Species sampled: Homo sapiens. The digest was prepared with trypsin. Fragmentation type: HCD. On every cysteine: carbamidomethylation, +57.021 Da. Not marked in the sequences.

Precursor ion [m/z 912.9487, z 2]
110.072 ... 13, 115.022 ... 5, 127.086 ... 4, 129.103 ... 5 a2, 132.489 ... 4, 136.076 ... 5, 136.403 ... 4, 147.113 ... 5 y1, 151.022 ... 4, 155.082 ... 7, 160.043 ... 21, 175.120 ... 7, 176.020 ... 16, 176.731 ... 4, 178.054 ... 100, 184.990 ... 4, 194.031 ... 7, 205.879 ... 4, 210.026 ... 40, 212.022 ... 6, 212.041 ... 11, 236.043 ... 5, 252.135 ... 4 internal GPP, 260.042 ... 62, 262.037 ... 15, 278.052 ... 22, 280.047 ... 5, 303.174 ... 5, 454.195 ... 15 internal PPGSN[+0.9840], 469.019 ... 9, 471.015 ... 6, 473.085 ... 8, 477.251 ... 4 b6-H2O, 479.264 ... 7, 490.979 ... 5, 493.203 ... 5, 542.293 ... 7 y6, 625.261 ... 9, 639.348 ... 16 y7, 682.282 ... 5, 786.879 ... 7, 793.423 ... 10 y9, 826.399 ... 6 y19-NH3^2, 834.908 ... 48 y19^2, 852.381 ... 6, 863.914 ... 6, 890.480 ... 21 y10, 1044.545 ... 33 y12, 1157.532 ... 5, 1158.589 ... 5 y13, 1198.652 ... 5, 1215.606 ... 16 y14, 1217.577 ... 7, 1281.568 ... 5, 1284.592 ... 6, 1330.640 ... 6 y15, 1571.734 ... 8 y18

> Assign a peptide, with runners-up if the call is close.
VGPPGSN[+0.9840]GNPGPPGPPGPSGK (0.99)

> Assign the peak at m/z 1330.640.
m/z 1330.640 is identified as y15, representing the last 15 residues (NGNPGPPGPPGPSGK), charge 1+.